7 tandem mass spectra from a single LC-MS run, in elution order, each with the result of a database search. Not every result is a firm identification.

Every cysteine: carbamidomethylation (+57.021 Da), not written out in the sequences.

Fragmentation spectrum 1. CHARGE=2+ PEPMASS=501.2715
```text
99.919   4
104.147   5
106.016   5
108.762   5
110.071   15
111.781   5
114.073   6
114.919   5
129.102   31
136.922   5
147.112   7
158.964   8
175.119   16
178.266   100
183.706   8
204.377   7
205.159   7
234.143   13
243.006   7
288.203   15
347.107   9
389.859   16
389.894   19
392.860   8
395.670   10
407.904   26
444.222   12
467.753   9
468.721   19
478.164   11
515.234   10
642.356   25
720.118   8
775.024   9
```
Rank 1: no confident match

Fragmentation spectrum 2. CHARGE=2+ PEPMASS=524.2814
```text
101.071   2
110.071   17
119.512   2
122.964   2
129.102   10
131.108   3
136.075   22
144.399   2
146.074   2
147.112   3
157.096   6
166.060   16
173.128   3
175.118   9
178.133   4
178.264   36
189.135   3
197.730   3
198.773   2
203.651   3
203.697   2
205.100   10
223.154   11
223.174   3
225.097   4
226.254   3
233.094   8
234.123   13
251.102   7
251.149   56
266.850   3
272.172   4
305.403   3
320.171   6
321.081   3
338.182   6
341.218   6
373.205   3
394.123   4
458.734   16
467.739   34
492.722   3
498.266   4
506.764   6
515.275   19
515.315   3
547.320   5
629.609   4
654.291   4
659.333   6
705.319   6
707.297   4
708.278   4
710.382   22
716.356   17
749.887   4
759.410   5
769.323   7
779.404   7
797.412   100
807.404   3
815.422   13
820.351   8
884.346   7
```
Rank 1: not identified

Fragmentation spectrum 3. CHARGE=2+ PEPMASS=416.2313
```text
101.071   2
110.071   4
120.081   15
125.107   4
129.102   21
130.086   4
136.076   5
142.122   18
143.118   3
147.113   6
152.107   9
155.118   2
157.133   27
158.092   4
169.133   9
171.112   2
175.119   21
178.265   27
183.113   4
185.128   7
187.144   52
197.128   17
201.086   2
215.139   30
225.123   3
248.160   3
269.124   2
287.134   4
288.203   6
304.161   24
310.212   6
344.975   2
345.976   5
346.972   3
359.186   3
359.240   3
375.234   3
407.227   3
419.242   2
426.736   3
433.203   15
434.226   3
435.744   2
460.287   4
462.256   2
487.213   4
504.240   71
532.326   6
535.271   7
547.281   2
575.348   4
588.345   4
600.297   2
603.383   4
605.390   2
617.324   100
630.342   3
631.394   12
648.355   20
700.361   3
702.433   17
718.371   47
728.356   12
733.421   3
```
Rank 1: LTIAEER
Estimated probability: 0.95
Alternatives: none found
Calculated mass: 830.4498 Da
Error: -2.1 ppm
Explained intensity: 61%
Peaks accounted for: y1+ at 175.119 | y2+ at 304.161 | y3+ at 433.203 | y4+ at 504.240 | y5+ at 617.324 | y6+ at 718.371 | b2+ at 215.139 | y1-NH3+ at 158.092 | y2-NH3+ at 287.134 | y4-NH3+ at 487.213 | y5-NH3+ at 600.297 | y6-H2O+ at 700.361 | b2-H2O+ at 197.128 | b3-H2O+ at 310.212 | a2+ at 187.144 | p-H2O++ at 407.227 | IA-CO internal at 157.133 | IA internal at 185.128 | AE internal at 201.086

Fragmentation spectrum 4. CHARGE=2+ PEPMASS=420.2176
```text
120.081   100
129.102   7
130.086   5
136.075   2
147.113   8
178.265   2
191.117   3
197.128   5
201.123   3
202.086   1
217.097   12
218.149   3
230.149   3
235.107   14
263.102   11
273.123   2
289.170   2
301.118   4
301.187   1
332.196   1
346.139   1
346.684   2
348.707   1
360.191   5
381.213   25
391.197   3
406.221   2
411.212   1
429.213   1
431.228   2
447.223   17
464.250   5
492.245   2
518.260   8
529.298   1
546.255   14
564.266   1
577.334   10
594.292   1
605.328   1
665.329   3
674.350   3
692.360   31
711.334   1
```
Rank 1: not identified

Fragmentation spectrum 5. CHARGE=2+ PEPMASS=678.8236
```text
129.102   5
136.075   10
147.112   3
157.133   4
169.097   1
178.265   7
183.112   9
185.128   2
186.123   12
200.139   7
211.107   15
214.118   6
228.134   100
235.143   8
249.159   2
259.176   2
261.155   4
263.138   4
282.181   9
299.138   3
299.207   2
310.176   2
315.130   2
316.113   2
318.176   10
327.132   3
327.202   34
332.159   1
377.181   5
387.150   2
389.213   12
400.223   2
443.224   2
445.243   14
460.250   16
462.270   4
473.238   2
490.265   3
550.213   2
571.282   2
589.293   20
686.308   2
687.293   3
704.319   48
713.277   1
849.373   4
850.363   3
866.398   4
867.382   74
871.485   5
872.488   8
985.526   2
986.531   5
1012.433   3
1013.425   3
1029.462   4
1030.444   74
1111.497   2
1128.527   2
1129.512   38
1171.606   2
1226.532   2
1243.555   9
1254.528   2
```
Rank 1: none found

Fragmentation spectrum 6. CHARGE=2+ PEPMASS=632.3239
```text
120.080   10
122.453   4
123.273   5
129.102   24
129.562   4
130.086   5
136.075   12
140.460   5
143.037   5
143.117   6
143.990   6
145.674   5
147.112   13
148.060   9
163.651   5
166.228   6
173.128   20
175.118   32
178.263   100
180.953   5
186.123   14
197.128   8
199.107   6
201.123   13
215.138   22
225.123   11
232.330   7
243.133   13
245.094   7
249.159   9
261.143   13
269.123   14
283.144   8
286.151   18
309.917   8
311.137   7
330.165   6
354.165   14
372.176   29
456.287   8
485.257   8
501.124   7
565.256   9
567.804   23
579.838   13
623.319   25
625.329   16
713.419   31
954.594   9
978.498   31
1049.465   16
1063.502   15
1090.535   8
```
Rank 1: unassigned

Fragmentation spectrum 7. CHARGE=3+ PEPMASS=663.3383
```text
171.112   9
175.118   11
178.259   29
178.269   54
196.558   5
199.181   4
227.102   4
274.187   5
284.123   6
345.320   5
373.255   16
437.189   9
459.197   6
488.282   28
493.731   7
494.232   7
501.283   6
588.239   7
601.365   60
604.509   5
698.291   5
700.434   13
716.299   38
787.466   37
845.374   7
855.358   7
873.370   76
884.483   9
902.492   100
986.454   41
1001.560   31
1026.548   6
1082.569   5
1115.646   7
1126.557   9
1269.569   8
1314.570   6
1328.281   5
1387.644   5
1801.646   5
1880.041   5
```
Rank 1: YGTTVEEEKNHVLEIAR
Estimated probability: 0.90
Alternatives: none found
Calculated mass: 1987.0011 Da
Error: -4.0 ppm
Explained intensity: 17%
Peaks accounted for: y1+ at 175.118 | y4+ at 488.282 | y5+ at 601.365 | y6+ at 700.434 | b12+ at 1387.644

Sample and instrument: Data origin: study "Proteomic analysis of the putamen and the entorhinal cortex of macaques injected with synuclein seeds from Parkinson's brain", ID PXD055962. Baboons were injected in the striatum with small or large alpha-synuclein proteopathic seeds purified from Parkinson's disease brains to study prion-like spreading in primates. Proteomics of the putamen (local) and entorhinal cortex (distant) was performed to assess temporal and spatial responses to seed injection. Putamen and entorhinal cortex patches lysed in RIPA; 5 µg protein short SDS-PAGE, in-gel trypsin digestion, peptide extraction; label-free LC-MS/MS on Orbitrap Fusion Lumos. Recorded for this sample: organism: Papio (baboon). Enzyme: trypsin. Precursors were fragmented using HCD; instrument: Orbitrap Fusion Lumos.